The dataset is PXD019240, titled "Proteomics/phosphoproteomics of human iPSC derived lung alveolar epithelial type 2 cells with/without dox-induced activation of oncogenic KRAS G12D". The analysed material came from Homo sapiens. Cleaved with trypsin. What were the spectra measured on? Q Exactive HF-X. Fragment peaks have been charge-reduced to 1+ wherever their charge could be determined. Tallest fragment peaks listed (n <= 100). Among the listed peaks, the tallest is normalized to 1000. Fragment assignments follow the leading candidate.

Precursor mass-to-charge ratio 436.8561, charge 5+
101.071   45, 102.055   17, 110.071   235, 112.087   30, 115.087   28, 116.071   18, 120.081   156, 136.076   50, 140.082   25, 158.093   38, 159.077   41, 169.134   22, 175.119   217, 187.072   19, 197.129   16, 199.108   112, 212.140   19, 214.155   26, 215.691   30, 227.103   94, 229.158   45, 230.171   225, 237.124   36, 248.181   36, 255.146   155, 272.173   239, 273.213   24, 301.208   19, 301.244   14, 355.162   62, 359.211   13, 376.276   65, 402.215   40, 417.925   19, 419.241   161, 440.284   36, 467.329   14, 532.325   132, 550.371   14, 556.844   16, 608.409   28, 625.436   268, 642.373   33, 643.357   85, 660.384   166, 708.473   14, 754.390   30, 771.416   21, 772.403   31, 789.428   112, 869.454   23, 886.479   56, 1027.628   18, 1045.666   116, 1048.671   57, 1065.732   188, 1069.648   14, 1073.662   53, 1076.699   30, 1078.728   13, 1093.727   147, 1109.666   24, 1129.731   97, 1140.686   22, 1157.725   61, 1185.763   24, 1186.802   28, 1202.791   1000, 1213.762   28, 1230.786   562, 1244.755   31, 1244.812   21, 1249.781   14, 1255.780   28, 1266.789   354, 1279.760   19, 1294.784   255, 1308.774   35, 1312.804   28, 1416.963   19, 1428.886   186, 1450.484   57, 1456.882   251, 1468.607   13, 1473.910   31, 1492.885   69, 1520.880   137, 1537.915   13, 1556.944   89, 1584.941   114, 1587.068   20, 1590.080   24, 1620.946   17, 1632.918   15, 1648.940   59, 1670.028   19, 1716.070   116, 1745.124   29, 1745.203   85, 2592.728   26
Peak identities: 175.119: y1 | 272.173: y2 | 419.241: y3 | 532.325: y4 | 660.384: y5 | 789.428: y6 | 886.479: y7 | 301.208: b1 | 229.158: b2 2+ | 1157.725: b6 | 1294.784: b7 | 1520.880: b9 | 1648.940: b10 | 158.093: y1-NH3 | 255.146: y2-NH3 | 402.215: y3-NH3 | 643.357: y5-NH3 | 771.416: y6-H2O | 772.403: y6-NH3 | 869.454: y7-NH3 | 440.284: b2-NH3 | 1093.727: b6-CH4SO | 1230.786: b7-CH4SO | 1456.882: b9-CH4SO | 1584.941: b10-CH4SO | 273.213: a1 | 1129.731: a6 | 1266.789: a7 | 1492.885: a9 | 1620.946: a10 | 355.162: internal PEQ | 101.071: imm. Q | 102.055: imm. E | 110.071: imm. H | 112.087: imm. R-NH3 | 120.081: imm. F | 230.171: whole tag
Sequence: [TMT6plex]-ARPVM[Oxidation]K[TMT6plex]HPEQIFPR
Estimated probability: 0.99
PTMs: a TMT 6/10/11-plex tag on the N-terminus, oxidation on M5 and a TMT 6/10/11-plex tag on K6 | Precursor error: -0.6 ppm | Share of listed intensity explained: 55% | Cleavages seen: 10 of 13 | From protein: Small ribosomal subunit protein uS9m (MRPS9, P82933) | Position in protein: 121-134 | Species: Homo sapiens | Precursor neutral mass: 2179.244 Da